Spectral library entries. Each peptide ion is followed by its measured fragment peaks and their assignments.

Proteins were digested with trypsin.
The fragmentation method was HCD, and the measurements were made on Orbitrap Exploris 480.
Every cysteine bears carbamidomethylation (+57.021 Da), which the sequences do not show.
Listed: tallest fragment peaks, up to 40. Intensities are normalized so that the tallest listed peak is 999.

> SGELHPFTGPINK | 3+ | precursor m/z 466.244
-----
{102.055, 76} <immonium E>
{110.071, 182} <immonium H>
{117.066, 142} <a2>
{129.102, 122} <y1-H2O>
{136.076, 281}
{145.061, 158} <b2>
{147.113, 67} <y1>
{175.118, 64}
{199.181, 116}
{201.123, 520}
{207.112, 692}
{217.135, 39}
{226.118, 68}
{227.175, 110}
{229.118, 233}
{235.107, 711}
{244.128, 51} <y2-NH3>
{249.158, 64}
{251.150, 104}
{261.155, 155} <y2>
{274.103, 35} <b3>
{348.191, 219}
{380.192, 69}
{383.202, 56}
{400.230, 363}
{409.221, 43}
{419.228, 36}
{437.209, 67}
{471.266, 639}
{528.318, 56} <y5>
{584.350, 999}
{604.293, 199}
{629.361, 64} <y6>
{655.350, 37} <y12++>
{655.853, 38} <y12++ M+1>
{686.346, 35}
{697.434, 601}
{703.360, 314}
{776.427, 34} <y7>
{873.482, 288} <y8>
-----
Reliability: 0.99

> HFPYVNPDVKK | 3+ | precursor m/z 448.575
-----
{101.071, 219}
{102.055, 484}
{104.052, 166}
{110.071, 520} <immonium H>
{120.081, 886} <immonium F>
{129.102, 990} <y1-H2O>
{130.087, 278} <y1-NH3>
{136.076, 742} <immonium Y>
{147.113, 616} <y1>
{173.129, 195}
{175.119, 521}
{185.165, 410}
{197.128, 185}
{215.139, 170}
{233.164, 216}
{257.138, 194} <a2>
{272.171, 381}
{285.134, 490} <b2>
{293.679, 187} <y5++>
{341.175, 186}
{350.706, 181} <y6++>
{359.202, 211}
{361.025, 289}
{362.026, 387}
{503.294, 342}
{510.267, 399}
{545.250, 699} <b4>
{566.307, 241}
{585.291, 204}
{586.358, 438} <y5>
{614.328, 375}
{614.828, 999}
{623.351, 252}
{636.271, 212}
{644.316, 260} <b5>
{671.353, 170}
{672.350, 203}
{681.328, 195}
{700.404, 414} <y6>
{719.362, 167}
-----
Reliability: 0.99

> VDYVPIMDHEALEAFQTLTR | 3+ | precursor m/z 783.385
-----
{120.081, 161} <immonium F>
{136.076, 999} <immonium Y>
{187.108, 105} <a2>
{211.144, 70} <int. PI>
{215.103, 242} <b2>
{235.144, 127}
{279.097, 112} <int. DY>
{378.166, 682} <b3>
{449.240, 98} <a4>
{453.162, 172}
{457.210, 73} <int. PIMD>
{470.333, 198}
{477.233, 73} <b4>
{484.277, 67}
{490.300, 67} <y4>
{572.234, 63}
{594.270, 65} <int. PIMDH>
{618.357, 73} <y5>
{708.363, 76} <y12++>
{723.312, 92} <int. PIMDHE>
{765.433, 114} <y6>
{794.354, 82}
{836.465, 140} <y7>
{870.492, 71}
{927.464, 70} <y16-H2O++>
{936.471, 887} <y16++>
{965.508, 145} <y8>
{966.492, 79}
{967.549, 757}
{986.004, 78} <y17++>
{986.505, 114} <y17++ M+1>
{1036.476, 64}
{1067.541, 82} <y18++>
{1078.588, 83} <y9>
{1114.612, 88}
{1125.055, 63} <y19++>
{1149.626, 145} <y10>
{1229.642, 81}
{1278.673, 102} <y11>
{1415.721, 73} <y12>
-----
Reliability: 0.90

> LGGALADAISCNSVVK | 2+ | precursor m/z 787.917
-----
{129.102, 174} <y1-H2O>
{147.112, 167} <y1>
{169.133, 93}
{183.149, 104}
{186.087, 100} <int. GGA>
{197.128, 83}
{211.144, 97}
{226.118, 115}
{228.134, 225} <b3>
{246.181, 80} <y2>
{261.156, 150}
{263.105, 397}
{271.176, 316} <a4>
{299.171, 572} <b4>
{332.192, 85}
{341.144, 111}
{367.231, 92}
{370.208, 238}
{384.260, 249} <a5>
{412.255, 124} <b5>
{455.298, 83} <a6>
{483.293, 110} <b6>
{598.321, 79} <b7>
{669.354, 113} <b8>
{706.355, 108} <y6>
{732.353, 999}
{793.387, 622} <y7>
{906.469, 300} <y8>
{923.481, 145}
{977.508, 311} <y9>
{994.522, 151}
{1063.516, 81}
{1064.471, 284}
{1092.534, 692} <y10>
{1123.561, 103}
{1132.510, 126}
{1163.571, 781} <y11>
{1238.588, 128}
{1276.654, 254} <y12>
{1366.646, 322}
-----
Reliability: 0.99

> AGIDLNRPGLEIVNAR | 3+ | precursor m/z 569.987
-----
{101.071, 95} <a2>
{102.055, 108} <immonium E>
{120.081, 206}
{129.066, 66} <b2>
{129.102, 180}
{130.065, 74}
{136.075, 123}
{143.118, 129}
{147.113, 66}
{159.076, 77}
{159.092, 98}
{175.119, 105} <y1>
{201.123, 116}
{221.128, 999}
{229.118, 84}
{233.164, 69}
{249.123, 618}
{262.150, 84}
{276.133, 80}
{357.177, 77} <b4>
{361.221, 126}
{362.209, 70}
{459.263, 94} <y4>
{521.235, 79}
{572.353, 70} <y5>
{619.852, 199} <y11++>
{634.325, 65}
{640.797, 65}
{676.393, 316} <y12++>
{691.344, 233}
{733.906, 777} <y13++>
{778.376, 732}
{790.456, 71} <y14++>
{809.414, 106}
{818.961, 114} <y15++>
{837.406, 77}
{838.408, 135}
{891.459, 789}
{894.433, 72}
{968.555, 71} <y9>
-----
Reliability: 0.99